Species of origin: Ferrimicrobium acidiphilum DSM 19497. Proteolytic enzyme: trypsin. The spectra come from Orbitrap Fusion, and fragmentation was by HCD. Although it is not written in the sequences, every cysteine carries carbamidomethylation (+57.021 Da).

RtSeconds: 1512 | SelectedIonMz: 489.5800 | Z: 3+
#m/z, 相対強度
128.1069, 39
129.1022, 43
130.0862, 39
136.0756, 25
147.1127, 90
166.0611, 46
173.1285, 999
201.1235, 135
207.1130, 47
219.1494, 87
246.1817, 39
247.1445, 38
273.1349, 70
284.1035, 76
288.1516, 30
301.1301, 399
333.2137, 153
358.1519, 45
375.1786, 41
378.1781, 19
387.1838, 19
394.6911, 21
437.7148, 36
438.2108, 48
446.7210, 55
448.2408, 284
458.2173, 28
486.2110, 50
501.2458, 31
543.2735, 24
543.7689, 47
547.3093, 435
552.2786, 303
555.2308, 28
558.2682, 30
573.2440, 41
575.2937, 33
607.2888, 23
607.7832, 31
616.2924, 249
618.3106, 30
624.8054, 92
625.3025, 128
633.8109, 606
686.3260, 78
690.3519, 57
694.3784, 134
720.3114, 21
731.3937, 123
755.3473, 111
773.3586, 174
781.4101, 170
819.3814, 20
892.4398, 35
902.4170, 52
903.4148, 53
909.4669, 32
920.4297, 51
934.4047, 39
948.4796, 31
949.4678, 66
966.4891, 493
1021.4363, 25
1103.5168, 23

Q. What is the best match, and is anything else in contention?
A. SIYHGQSFVDSVK (0.99)

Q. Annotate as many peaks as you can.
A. 173.1285 -> a2+ | 633.8109 -> y11++ | 966.4891 -> y9+ | 547.3093 -> y5+ | 301.1301 -> internal-YH | 552.2786 -> y10++ | 448.2408 -> y4+ | 773.3586 -> b7+ | 781.4101 -> y7+ | 333.2137 -> y3+ | 201.1235 -> b2+ | 694.3784 -> y6+ | 625.3025 -> y11-NH3++ | 755.3473 -> b7-H2O+ | 624.8054 -> y11-H2O++ | 147.1127 -> y1+ | 219.1494 -> internal-FV-CO | 686.3260 -> b6+ | 273.1349 -> internal-YH-CO | 949.4678 -> y9-NH3+ | 690.3519 -> y12++ | 446.7210 -> y8-NH3++ | 903.4148 -> b8-H2O+ 13C | 902.4170 -> b8-H2O+ | 920.4297 -> b8+ | 486.2110 -> internal-YHGQ | 543.7689 -> y10-NH3++ | 358.1519 -> internal-YHG | 129.1022 -> y1-H2O+ | 246.1817 -> y2+ | 130.0862 -> y1-NH3+ | 247.1445 -> internal-FV | 892.4398 -> y8-NH3+ | 909.4669 -> y8+ | 501.2458 -> b4+ | 948.4796 -> y9-H2O+ | 558.2682 -> b5+ | 136.0756 -> Y immonium | 543.2735 -> y10-H2O++ | 387.1838 -> b7++ | 378.1781 -> b7-H2O++

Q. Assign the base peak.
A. m/z 173.1285 is due to a2+, that is, the first 2 residues (SI), charge 1+, minus CO.

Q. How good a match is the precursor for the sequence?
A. The expected m/z is 489.5807, making the error -1.3 ppm.

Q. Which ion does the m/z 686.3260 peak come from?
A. Peak at m/z 686.3260, assigned b6+: the first 6 residues (SIYHGQ), charge 1+.

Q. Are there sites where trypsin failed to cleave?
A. None.